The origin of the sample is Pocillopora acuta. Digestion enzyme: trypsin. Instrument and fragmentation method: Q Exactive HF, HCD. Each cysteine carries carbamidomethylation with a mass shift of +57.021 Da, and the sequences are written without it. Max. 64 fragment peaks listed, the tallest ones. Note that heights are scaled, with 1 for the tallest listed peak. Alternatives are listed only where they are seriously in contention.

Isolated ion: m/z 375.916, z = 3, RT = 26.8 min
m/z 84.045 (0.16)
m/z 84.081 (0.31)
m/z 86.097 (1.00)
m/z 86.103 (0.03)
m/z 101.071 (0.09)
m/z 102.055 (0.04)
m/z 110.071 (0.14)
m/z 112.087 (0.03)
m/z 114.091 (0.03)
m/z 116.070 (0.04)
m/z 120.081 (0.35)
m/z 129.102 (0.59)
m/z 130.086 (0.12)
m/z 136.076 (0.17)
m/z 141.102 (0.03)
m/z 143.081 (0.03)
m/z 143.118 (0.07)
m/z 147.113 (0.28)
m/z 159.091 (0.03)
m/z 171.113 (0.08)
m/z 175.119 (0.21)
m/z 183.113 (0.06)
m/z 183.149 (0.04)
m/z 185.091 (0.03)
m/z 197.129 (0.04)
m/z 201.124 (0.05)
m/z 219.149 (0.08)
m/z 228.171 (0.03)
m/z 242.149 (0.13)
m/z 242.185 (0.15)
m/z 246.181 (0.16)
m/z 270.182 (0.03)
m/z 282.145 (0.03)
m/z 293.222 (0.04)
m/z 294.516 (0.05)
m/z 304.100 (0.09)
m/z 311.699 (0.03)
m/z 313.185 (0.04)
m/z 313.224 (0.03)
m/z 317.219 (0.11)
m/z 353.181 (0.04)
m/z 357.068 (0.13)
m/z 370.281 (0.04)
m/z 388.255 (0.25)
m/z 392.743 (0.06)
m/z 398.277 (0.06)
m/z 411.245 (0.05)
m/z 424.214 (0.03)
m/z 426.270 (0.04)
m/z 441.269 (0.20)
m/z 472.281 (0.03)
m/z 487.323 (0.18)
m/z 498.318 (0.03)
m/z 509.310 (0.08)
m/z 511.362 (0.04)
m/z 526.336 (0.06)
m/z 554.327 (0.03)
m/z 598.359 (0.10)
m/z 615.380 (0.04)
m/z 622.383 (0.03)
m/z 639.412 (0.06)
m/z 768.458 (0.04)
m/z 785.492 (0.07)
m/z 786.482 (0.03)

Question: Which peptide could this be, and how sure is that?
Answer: LKVGLQVAAVK
Estimated confidence: 99%
Other possibilities: none found

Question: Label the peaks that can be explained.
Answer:
| m/z | ion |
|---|---|
| 84.045 | imm Q-17 |
| 84.081 | imm K-17 |
| 86.097 | imm L/I |
| 101.071 | imm Q |
| 129.102 | y1-18 |
| 130.086 | y1-17 |
| 143.081 | int. AA |
| 143.118 | int. GL-28 |
| 147.113 | y1 |
| 171.113 | int. GL |
| 228.171 | y2-18 |
| 242.149 | int. LQ |
| 242.185 | b2 |
| 246.181 | y2 |
| 270.182 | int. VGL |
| 311.699 | b6-17(2+) |
| 317.219 | y3 |
| 370.281 | a4 |
| 388.255 | y4 |
| 398.277 | b4 |
| 487.323 | y5 |
| 498.318 | y10-17(2+) |
| 511.362 | b5 |
| 598.359 | y6-17 |
| 615.380 | y6 |
| 622.383 | b6-17 |
| 639.412 | b6 |
| 768.458 | y8-17 |
| 785.492 | y8 |

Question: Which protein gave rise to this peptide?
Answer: Heat shock protein 60 (pdam_00005769, A0A3M6UV95, Pocillopora damicornis), residues 301 to 311; number of other genes with the same peptide: 1.

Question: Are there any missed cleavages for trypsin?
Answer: Uncut after K2; total 1.

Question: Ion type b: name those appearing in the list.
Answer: b2, b4, b5 and b6.